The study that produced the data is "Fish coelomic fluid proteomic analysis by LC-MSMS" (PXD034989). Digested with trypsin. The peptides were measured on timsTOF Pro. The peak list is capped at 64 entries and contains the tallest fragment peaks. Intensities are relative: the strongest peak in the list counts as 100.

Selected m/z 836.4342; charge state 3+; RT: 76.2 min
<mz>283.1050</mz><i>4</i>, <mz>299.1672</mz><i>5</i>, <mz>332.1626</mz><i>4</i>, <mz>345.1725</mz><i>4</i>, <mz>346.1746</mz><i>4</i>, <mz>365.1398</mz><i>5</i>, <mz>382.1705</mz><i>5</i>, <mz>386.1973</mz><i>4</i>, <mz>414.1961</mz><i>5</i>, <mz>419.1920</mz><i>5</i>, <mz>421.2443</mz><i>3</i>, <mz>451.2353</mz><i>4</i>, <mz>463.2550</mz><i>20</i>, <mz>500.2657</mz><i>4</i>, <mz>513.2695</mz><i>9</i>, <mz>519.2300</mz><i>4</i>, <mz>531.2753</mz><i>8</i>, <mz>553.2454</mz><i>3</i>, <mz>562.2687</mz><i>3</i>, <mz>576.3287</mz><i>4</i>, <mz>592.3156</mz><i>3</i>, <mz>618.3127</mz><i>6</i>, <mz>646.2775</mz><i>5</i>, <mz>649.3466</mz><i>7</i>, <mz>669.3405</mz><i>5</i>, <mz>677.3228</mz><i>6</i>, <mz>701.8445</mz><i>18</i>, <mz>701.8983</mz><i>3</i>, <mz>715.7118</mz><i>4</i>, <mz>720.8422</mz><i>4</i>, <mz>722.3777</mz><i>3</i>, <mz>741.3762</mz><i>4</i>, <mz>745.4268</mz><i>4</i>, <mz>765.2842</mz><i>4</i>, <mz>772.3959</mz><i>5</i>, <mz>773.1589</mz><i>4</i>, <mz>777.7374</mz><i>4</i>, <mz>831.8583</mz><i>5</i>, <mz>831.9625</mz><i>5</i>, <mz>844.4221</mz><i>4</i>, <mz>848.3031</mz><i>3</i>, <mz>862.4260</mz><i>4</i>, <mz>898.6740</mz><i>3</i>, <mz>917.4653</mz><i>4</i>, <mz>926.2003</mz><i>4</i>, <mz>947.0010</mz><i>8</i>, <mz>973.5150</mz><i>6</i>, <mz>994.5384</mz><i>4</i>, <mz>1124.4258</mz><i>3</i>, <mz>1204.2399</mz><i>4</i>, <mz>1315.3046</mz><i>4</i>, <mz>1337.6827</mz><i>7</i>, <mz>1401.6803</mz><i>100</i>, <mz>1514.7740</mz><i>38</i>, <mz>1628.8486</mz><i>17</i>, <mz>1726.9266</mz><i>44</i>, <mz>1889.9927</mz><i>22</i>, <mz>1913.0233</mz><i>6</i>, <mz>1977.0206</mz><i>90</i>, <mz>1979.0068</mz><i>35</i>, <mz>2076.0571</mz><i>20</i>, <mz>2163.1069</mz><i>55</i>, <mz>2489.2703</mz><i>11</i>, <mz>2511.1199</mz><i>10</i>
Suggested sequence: GSSISVSYVIIPM[Oxidation]TLGNHM[Oxidation]IEVK [90%]
PTMs: oxidation on M13 and oxidation on M19
Chemical formula: C110H183N27O35S2
Calculated mass: 2506.2811 Da
Mass error: -0.1 ppm
Explained intensity: 63%
Backbone bonds with an ion: 8 of 22
Order not fixed by the main ion series: G1-I4, V9-I10, P12-N17, H18-K23
Assigned peaks: 345.1725: b4 | 414.1961: b5-H2O | 419.1920: internal-M[Oxidation]TLG | 463.2550: internal-SYVI | 513.2695: b6-H2O | 531.2753: b6 | 618.3127: b7 | 772.3959: y6 | 862.4260: b9-H2O | 1337.6827: y12-CH4SO | 1401.6803: y12 | 1514.7740: y13 | 1726.9266: y15 | 1889.9927: y16 | 1913.0233: y17-CH4SO | 1977.0206: y17 | 2076.0571: y18 | 2163.1069: y19